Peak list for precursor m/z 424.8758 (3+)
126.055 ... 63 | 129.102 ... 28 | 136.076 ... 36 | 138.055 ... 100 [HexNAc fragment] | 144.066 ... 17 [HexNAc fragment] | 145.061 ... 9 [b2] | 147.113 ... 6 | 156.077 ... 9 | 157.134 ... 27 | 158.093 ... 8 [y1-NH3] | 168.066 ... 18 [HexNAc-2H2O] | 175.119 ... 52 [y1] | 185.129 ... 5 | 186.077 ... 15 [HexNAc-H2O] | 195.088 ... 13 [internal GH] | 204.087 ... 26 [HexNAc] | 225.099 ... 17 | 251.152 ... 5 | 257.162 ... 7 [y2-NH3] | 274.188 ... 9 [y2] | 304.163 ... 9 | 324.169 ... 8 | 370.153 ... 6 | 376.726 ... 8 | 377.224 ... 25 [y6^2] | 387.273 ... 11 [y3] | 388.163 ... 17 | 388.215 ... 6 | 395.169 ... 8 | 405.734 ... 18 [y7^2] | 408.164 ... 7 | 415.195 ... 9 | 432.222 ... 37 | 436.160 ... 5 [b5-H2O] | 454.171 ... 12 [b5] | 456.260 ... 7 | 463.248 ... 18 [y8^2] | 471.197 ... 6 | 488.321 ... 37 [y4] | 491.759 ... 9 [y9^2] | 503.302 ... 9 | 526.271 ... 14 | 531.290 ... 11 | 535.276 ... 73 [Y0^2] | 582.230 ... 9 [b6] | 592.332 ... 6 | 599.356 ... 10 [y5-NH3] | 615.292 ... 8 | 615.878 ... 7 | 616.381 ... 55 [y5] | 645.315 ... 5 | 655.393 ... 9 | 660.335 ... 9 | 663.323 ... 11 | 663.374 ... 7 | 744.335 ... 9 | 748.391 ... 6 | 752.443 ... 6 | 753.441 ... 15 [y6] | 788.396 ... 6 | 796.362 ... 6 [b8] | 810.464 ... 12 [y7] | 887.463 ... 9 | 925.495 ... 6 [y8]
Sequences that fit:
  SGDGHQTLVR with O-linked sugar of composition HexNAc1 (+203.079 Da) (unlocalised)	90%
Neutral mass: 1271.606 Da

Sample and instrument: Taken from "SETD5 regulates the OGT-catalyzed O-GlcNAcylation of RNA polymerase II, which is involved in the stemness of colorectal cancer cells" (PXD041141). Material from Homo sapiens was analysed. Experimental condition: strain: HEK293T; material: cells, anti-FLAG immunoprecipitate (SETD5 gel band); genotype: Flag-SETD5 and OGT overexpression; treatment: Thiamet-G (OGA inhibitor); extract: anti-FLAG immunoprecipitation, in-gel tryptic digest. Proteolysis was carried out with trypsin. Instrument: Orbitrap Fusion Lumos, HCD.